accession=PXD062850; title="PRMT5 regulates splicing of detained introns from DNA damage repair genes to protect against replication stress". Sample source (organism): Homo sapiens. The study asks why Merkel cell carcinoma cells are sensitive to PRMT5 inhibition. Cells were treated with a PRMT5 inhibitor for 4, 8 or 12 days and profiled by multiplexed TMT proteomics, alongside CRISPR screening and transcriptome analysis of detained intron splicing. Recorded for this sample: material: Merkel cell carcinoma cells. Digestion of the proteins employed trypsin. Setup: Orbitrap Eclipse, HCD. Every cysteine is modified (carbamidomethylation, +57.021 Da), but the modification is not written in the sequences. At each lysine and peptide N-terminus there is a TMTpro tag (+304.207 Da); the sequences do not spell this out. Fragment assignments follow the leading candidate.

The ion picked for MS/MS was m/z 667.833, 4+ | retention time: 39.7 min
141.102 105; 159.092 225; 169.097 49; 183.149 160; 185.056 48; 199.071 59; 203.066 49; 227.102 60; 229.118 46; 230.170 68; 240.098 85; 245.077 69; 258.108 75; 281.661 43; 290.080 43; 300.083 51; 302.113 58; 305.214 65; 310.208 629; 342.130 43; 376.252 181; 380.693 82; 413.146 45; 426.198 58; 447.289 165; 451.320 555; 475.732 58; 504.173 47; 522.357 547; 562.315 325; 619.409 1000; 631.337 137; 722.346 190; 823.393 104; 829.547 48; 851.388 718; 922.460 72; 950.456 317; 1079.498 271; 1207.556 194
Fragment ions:
- y1, 451.320
- y2, 522.357
- y3, 619.409
- y3^2, 310.208
- y5, 829.547
- b1, 376.252
- b2, 447.289
- b3, 562.315
- b4, 722.346
- b5, 851.388
- b6, 950.456
- b7, 1079.498
- b8, 1207.556
- a5, 823.393
- a6, 922.460
- int PA-28, 141.102
- int PA, 169.097
- int DS-18, 185.056
- int DS, 203.066
- int EP, 227.102
- int EV, 229.118
- int EQ-18, 240.098
- int DE, 245.077
- int EQ, 258.108
- int CE, 290.080
- int WD, 302.113
- int DEP, 342.130
- int DCEV, 504.173
- immonium W, 159.092
- tag ion, 305.214
Peptide candidates:
#1 AADCEVEQWDSDEPIPAK [0.99]
Theoretical neutral mass: 2667.2983 Da
Matched intensity: 89%
Taxon: Homo sapiens
Precursor neutral mass: 2667.303 Da